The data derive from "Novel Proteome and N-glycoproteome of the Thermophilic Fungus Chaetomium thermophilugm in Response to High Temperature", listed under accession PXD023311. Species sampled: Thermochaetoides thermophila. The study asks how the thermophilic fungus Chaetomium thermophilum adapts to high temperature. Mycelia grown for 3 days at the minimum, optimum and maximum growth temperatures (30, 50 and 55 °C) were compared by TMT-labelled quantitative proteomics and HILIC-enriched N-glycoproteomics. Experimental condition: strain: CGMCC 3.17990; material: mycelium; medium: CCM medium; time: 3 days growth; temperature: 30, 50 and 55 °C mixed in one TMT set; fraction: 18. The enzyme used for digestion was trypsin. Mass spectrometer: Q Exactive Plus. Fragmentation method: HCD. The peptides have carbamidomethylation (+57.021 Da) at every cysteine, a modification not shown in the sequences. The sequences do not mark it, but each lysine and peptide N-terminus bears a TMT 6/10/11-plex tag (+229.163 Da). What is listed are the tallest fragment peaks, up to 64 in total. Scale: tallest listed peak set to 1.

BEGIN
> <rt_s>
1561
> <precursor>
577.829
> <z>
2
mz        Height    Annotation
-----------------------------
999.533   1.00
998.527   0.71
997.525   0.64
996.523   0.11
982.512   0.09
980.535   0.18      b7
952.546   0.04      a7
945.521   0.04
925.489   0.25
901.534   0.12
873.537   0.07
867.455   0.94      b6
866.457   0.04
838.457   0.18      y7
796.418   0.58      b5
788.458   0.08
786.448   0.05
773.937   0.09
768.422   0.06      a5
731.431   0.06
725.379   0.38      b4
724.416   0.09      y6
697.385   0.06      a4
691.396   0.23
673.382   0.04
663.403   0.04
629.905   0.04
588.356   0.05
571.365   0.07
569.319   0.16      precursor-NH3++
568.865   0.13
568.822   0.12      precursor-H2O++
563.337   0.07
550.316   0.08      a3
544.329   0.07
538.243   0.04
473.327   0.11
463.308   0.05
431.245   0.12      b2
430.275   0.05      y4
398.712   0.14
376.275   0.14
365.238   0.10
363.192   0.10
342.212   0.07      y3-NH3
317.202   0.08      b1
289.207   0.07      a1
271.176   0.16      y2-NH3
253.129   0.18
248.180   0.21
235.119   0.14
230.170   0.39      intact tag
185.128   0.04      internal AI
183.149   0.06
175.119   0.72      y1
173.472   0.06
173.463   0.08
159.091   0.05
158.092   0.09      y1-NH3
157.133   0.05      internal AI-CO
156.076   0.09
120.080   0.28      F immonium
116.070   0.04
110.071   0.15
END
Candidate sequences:
1. SNFFAAIR | 0.99
PTMs: only the fixed ones | Protein match: Structural maintenance of chromosomes protein (CTHT_0026200, G0S6B9) | Residues: 39-46 | Taxon: Chaetomium thermophilum | Residues whose order the peaks leave open: none